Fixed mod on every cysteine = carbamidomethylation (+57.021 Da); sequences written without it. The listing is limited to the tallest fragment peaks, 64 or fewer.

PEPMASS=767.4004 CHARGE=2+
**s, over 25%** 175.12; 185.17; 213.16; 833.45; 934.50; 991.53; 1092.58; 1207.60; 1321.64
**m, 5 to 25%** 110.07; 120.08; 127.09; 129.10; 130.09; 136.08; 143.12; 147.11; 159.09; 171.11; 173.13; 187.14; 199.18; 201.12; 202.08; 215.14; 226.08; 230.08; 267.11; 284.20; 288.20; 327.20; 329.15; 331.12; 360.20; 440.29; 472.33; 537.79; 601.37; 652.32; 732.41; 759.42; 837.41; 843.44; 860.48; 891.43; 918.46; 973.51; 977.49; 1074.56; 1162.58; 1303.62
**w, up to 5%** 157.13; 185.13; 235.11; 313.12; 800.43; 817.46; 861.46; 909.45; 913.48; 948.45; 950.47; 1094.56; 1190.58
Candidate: LVNDTGTTMEAILR, confident
PTMs: none | Mass error: -0.4 ppm | Matched intensity: 67% | Bond coverage: 11 of 13 | Precursor neutral mass: 1532.786 Da
Identified fragments:
  157.13 int AI-28
  175.12 y1
  185.13 int AI
  185.17 a2
  202.08 int ND-28
  213.16 b2
  230.08 int ND
  288.20 y2
  313.12 int NDT-18
  327.20 b3
  329.15 int VND
  331.12 int NDT
  472.33 y4
  537.79 y10-18^2
  601.37 y5
  652.32 y12-18^2
  732.41 y6
  833.45 y7
  934.50 y8
  973.51 y9-18
  991.53 y9
  1074.56 y10-18
  1092.58 y10
  1190.58 y11-17
  1207.60 y11
  1321.64 y12

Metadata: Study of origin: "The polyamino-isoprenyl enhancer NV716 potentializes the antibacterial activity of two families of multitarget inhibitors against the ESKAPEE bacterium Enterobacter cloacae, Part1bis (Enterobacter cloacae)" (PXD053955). Sample source (organism): Enterobacter cloacae. Conditions of this sample: strain: ATCC 23355; material: cell lysate; extract: streptavidin enrichment of click-labelled proteins. Digestion of the proteins employed trypsin. What were the spectra measured on? Q Exactive Plus. Peaks come from MaxQuant's processed lists, in which most multiply charged fragments are given as 1+.